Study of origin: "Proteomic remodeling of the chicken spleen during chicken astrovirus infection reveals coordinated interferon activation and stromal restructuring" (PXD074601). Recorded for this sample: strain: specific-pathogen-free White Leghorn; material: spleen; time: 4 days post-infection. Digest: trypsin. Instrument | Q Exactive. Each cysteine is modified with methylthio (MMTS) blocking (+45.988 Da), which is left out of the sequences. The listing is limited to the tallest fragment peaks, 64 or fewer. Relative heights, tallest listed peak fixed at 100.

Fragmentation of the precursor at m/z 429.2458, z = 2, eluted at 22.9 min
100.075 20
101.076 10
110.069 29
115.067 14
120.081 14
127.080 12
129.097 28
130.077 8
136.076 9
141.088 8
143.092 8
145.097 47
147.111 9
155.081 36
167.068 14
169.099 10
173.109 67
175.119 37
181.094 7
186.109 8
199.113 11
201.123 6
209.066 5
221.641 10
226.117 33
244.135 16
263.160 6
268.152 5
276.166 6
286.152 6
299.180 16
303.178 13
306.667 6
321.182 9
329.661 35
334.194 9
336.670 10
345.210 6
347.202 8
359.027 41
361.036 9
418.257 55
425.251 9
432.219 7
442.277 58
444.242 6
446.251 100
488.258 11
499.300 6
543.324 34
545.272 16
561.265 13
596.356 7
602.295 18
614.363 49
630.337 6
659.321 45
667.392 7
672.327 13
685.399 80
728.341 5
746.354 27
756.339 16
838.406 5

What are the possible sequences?
ATAATPAVR
Estimated confidence: 0.99
Alternatives: none in contention

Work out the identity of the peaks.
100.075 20 unknown
101.076 10 unknown
110.069 29 unknown
115.067 14 unknown
120.081 14 unknown
127.080 12 unknown
129.097 28 unknown
130.077 8 unknown
136.076 9 unknown
141.088 8 unknown
143.092 8 unknown
145.097 47 a2
147.111 9 unknown
155.081 36 b2-H2O
167.068 14 unknown
169.099 10 unknown
173.109 67 unknown
175.119 37 y1
181.094 7 unknown
186.109 8 unknown
199.113 11 unknown
201.123 6 unknown
209.066 5 unknown
221.641 10 y4²⁺
226.117 33 b3-H2O
244.135 16 unknown
263.160 6 y5-H2O²⁺
268.152 5 unknown
276.166 6 unknown
286.152 6 unknown
299.180 16 unknown
303.178 13 unknown
306.667 6 unknown
321.182 9 unknown
329.661 35 unknown
334.194 9 y7-H2O²⁺
336.670 10 unknown
345.210 6 unknown
347.202 8 unknown
359.027 41 unknown
361.036 9 unknown
418.257 55 unknown
425.251 9 y4-NH3
432.219 7 unknown
442.277 58 y4
444.242 6 unknown
446.251 100 unknown
488.258 11 unknown
499.300 6 unknown
543.324 34 y5
545.272 16 unknown
561.265 13 unknown
596.356 7 y6-H2O
602.295 18 unknown
614.363 49 y6
630.337 6 unknown
659.321 45 unknown
667.392 7 y7-H2O
672.327 13 unknown
685.399 80 y7
728.341 5 unknown
746.354 27 unknown
756.339 16 unknown
838.406 5 unknown

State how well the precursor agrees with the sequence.
The deviation from the calculated m/z of 429.2456 is +0.4 ppm.

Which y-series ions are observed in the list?
y1, y4, y5, y6 and y7.

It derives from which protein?
Polyadenylate-binding protein (PABPC1, A0A8V0YD15), residues 499 to 507 (other genes whose proteins hold it: 1).

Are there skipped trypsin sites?
Zero.